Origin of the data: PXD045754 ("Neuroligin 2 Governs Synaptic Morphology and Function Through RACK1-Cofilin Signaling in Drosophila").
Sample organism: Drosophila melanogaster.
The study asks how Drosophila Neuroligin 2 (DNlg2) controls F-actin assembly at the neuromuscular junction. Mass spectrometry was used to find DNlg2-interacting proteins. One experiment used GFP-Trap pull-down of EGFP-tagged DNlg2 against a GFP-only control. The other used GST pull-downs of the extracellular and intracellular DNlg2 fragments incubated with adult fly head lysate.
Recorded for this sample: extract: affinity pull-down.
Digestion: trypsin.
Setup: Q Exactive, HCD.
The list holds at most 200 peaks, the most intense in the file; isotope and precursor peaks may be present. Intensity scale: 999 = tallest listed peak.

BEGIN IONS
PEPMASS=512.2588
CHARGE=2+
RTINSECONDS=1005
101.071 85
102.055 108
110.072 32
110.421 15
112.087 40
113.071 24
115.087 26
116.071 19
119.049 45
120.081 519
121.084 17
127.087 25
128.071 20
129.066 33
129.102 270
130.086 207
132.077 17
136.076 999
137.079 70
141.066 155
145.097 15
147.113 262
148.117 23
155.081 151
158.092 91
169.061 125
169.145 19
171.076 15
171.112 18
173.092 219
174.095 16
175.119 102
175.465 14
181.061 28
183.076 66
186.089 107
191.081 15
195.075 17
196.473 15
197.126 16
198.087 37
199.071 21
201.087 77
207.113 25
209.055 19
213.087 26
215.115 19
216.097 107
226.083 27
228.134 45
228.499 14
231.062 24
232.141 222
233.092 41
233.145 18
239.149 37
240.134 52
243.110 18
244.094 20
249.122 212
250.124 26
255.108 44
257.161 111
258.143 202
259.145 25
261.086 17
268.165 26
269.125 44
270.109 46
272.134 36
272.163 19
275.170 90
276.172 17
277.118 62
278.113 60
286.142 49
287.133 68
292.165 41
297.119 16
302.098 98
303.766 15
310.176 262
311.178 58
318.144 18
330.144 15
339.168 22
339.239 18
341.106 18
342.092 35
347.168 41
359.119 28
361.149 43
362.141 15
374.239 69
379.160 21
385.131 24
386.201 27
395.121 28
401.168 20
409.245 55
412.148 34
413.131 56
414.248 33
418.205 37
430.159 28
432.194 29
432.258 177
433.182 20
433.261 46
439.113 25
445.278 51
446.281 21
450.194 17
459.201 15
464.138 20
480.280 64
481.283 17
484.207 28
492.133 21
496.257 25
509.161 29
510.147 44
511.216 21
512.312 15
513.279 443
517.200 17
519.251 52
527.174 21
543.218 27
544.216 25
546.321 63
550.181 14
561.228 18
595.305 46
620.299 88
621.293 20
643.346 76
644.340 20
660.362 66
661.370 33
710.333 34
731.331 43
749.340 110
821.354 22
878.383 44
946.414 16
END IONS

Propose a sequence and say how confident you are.
EAYNTAVQK
Reliability: confident

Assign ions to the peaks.
imm Q 101.07, a1 102.06, y1-H2O 129.10, y1-NH3 130.09, imm Y 136.08, imm Y isotope 137.08, y1 147.11, y1 isotope 148.12, a2 173.09, a2 isotope 174.10, b2-H2O 183.08, b2 201.09, y2-H2O 257.16, y2-NH3 258.14, y2-NH3 isotope 259.15, int(NTA-H2O) 269.13, y2 275.17, y2 isotope 276.17, int(NTA) 287.13, int(YNT-H2O) 361.15, y3 374.24, int(YNT) 379.16, int(NTAV) 386.20, y4 445.28, y4 isotope 446.28, int(AYNT) 450.19, y5 546.32, b5-H2O 561.23, y6-NH3 643.35, y6 660.36, y6 isotope 661.37, b7-H2O 731.33, b7 749.34

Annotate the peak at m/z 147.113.
The signal at m/z 147.113 is annotated y1: the last residue (K), charge 1+.